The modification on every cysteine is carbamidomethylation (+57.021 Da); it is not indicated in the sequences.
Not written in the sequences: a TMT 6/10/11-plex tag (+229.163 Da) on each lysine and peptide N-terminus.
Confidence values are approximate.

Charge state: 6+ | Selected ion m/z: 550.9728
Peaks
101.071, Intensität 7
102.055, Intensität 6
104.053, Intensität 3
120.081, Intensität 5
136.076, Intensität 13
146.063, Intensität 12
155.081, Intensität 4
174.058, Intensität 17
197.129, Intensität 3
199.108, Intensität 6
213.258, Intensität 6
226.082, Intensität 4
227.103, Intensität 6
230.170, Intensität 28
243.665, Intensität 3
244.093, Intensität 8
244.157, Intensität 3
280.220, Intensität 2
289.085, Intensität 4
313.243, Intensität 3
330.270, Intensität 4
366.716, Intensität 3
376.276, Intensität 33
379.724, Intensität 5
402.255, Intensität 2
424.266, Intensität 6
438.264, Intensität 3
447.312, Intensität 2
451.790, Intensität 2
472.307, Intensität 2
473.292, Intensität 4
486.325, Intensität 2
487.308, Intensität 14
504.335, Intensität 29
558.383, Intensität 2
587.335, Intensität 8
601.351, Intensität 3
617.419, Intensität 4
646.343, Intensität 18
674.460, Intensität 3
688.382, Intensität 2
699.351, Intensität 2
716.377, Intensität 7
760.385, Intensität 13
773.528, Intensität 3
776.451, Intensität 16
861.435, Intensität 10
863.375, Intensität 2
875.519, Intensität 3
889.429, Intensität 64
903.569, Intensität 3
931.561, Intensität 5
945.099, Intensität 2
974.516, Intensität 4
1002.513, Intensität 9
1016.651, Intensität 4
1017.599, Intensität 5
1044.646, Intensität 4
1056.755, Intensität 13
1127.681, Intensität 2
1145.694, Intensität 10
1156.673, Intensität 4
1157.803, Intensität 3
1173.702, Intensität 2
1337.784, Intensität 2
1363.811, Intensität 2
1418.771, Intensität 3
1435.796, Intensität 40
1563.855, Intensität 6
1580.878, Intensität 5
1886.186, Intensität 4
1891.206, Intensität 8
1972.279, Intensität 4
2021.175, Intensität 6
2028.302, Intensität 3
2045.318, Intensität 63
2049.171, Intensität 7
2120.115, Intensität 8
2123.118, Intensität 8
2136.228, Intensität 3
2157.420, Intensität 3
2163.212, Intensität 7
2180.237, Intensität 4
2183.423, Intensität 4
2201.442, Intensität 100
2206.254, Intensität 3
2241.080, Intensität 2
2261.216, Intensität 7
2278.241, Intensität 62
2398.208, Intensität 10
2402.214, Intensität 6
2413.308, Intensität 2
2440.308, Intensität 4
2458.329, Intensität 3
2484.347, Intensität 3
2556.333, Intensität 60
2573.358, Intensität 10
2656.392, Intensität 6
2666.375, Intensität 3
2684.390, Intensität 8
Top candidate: KSVEDRFDQQKNDYDQLQK (very high, 98%)
PTMs: only the fixed ones
Elemental formula: C133[13C]16H238N34[15N]4O45
Precursor mass error: +0.3 ppm
Cleavages seen: 14 of 18
Source protein: Desmoplakin (DSP, P15924)
Location: 1126-1144
Organism: Homo sapiens
Precursor neutral mass: 3299.793 Da
Stretches of unproven order: K1-S2, F7-D8, Q10-K11, Y14-D15
Peak identities: 2278.241 b13; 2556.333 b15; 1435.796 b8; 376.276 y1; 504.335 y2; 230.170 whole tag; 487.308 y2-NH3; 136.076 imm(Y); 587.335 internal KND; 2684.390 b16; 2163.212 b12; 2261.216 b13-NH3; 2049.171 b11; 101.071 imm(Q); 102.055 imm(E); 2021.175 a11; 1563.855 b9; 2656.392 a16; 1017.599 b5; 120.081 imm(F); 1156.673 b6-NH3; 617.419 y3; 244.157 y2-NH3 2+; 773.528 b3; 2666.375 b16-H2O; 1418.771 b8-NH3; 674.460 b2; 1173.702 b6; 486.325 y2-H2O; 451.790 b4 2+

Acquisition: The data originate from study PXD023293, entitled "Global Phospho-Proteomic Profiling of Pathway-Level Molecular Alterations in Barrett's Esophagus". The sample was sourced from Homo sapiens. Sample conditions: material: esophageal biopsy; multiplexed: Barrett's esophagus, paired adjacent normal and non-Barrett's control biopsies. Protease used: trypsin. Acquisition instrument: Q Exactive HF-X. Fragment peaks have been charge-reduced to 1+ wherever their charge could be determined.